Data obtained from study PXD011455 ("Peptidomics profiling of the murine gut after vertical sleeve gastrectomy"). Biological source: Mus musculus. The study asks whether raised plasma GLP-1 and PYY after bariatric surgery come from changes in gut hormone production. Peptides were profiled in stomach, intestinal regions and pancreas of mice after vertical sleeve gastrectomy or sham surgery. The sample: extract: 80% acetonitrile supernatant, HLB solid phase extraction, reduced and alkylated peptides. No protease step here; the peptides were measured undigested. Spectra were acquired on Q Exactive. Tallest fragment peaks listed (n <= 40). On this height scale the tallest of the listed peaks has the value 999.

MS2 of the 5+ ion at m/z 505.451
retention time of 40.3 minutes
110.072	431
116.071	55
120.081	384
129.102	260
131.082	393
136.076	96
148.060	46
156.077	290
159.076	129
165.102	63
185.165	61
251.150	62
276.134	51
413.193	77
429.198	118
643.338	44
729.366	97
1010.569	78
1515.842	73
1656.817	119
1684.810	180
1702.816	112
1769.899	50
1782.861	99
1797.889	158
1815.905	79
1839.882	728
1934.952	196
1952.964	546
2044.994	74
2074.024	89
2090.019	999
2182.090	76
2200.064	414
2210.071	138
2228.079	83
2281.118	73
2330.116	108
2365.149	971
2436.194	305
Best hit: SAFQHLGWIRPGLGYGSRSC[Carbamidomethyl]HH
Probability correct: 0.90
Mods: carbamidomethylation on C20; Elemental formula: C112H163N37O29S; Bonds covered: 7 of 21; Protein match: Glutathione S-transferase 3, mitochondrial (Mgst3, Q9CPU4); Protein positions: 132-153; Species: Mus musculus; Precursor neutral mass: 2522.219 Da
Explained peaks:
- 110.072: H immonium
- 120.081: F immonium
- 131.082: a_2
- 136.076: Y immonium
- 156.077: y_1
- 159.076: b_2
- 251.150: internal HL
- 276.134: internal FQ
- 413.193: internal FQH
- 1782.861: y_15
- 1839.882: y_16
- 1934.952: y_17-H2O
- 1952.964: y_17
- 2090.019: y_18
- 2200.064: y_19-H2O
- 2365.149: y_20
- 2436.194: y_21